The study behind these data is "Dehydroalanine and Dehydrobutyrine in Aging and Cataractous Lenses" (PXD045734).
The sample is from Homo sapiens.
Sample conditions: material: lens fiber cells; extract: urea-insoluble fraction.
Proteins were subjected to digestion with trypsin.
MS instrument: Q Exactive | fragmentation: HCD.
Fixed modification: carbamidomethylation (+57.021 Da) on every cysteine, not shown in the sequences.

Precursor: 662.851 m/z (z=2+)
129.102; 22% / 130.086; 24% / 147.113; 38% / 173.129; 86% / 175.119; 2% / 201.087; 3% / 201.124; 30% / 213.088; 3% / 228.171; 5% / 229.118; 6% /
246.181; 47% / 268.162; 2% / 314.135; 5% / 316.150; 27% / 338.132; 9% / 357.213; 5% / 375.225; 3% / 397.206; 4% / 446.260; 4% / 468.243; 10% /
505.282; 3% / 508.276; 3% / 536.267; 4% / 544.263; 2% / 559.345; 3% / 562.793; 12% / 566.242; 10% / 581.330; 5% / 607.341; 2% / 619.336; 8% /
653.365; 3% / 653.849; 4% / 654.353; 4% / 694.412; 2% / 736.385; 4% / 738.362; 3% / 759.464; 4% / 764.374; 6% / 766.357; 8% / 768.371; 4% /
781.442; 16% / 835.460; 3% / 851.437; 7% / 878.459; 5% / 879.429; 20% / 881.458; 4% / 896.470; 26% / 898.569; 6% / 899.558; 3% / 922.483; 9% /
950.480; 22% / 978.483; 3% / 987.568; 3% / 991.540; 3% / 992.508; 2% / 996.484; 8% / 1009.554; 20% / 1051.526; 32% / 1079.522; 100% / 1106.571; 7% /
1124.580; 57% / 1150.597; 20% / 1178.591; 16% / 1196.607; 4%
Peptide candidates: {"SLDLDSIIAEVK with a sodium ion in place of a proton (+21.982 Da) (unlocalised)": "strong"}
Protein: Keratin, type II cytoskeletal 1 (KRT1, P04264)
Residues: 344-355
Measured neutral mass: 1323.687 Da
Peak identities: [(147.113, "y(1)"), (246.181, "y(2)"), (375.225, "y(3)"), (446.260, "y(4)"), (559.345, "y(5)"), (759.464, "y(7)"), (896.470, "y(8)"), (1009.554, "y(9)"), (505.282, "y(9) 2+"), (1124.580, "y(10)"), (562.793, "y(10) 2+"), (619.336, "y(11) 2+"), (201.124, "b(2)"), (316.150, "b(3)"), (566.242, "b(5)"), (766.357, "b(7)"), (950.480, "b(9)"), (1079.522, "b(10)"), (1178.591, "b(11)"), (129.102, "y(1)-H2O"), (130.086, "y(1)-NH3"), (228.171, "y(2)-H2O"), (357.213, "y(3)-H2O"), (878.459, "y(8)-H2O"), (991.540, "y(9)-H2O"), (1106.571, "y(10)-H2O"), (173.129, "a(2)"), (738.362, "a(7)"), (922.483, "a(9)"), (1051.526, "a(10)"), (1150.597, "a(11)"), (653.849, "prec-H2O 2+"), (201.087, "int. AE"), (229.118, "int. LD"), (338.132, "int. LD[Cation:Na]S"), (654.353, "prec-H2O 2+ M+1")]